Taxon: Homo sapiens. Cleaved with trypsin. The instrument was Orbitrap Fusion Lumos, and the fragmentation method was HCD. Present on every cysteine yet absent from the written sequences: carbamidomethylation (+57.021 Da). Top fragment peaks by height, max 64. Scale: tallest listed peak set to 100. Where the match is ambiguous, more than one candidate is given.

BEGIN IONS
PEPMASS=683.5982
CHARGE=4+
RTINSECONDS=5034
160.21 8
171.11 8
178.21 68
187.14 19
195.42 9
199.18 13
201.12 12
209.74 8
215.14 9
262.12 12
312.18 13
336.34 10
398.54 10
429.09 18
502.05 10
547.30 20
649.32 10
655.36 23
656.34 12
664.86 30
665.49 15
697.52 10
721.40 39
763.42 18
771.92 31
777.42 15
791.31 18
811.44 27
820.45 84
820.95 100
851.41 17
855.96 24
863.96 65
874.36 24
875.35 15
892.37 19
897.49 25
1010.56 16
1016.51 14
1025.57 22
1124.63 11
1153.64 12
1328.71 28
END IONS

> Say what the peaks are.
y13^2 13C = 820.95; y13^2 = 820.45; y14^2 = 863.96; y11^2 = 721.40; y12^2 = 771.92; y10^2 = 664.86; y10 = 1328.71; y13-18^2 = 811.44; y6 = 897.49; b8-18 = 874.36; y5 = 655.36; y13^3 = 547.30; internal TI-28 = 187.14; b8 = 892.37; b7 = 791.31; y12-17^2 = 763.42; y7 = 1010.56; b8-17 = 875.35; y2 = 312.18; internal IS = 201.12; b2 = 262.12; y10-17^2 = 656.34; internal TI = 215.14; internal LG = 171.11

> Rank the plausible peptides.
FNGEDIDTISPTLGFNIK[GG]TLEHR (confident, 99%)